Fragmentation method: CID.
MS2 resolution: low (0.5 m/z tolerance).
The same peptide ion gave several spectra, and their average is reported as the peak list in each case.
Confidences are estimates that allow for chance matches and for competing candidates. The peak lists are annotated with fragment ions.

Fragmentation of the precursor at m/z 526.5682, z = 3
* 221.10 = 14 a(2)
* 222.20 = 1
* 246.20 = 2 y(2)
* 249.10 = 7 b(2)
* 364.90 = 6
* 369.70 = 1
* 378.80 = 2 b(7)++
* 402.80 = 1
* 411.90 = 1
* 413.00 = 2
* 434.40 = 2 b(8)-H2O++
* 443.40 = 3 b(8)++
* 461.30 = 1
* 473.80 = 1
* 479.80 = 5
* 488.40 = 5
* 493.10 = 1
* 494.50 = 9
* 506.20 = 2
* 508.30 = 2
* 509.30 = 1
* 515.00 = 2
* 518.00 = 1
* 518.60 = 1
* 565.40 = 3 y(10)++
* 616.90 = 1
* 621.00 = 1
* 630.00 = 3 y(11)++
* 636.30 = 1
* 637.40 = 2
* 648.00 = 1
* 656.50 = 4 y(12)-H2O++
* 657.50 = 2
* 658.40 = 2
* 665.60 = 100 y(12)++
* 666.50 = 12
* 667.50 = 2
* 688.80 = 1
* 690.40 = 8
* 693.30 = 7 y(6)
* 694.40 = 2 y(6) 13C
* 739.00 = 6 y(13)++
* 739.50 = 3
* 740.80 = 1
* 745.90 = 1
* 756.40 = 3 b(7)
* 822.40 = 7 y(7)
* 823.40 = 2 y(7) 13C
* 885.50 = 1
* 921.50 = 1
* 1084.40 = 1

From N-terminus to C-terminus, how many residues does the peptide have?
14 amino acid residues.

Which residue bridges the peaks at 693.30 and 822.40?
The interval measures 129.10 and matches glutamate (E), residue mass 129.04.

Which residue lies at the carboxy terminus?
Lysine, K.

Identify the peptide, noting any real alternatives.
TFAEHAVEGDC[Carbamidomethyl]DVK
Posterior probability: 0.99

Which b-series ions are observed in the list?
b2, b7 and b8.

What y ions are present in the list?
y2, y6, y7, y10, y11, y12 and y13.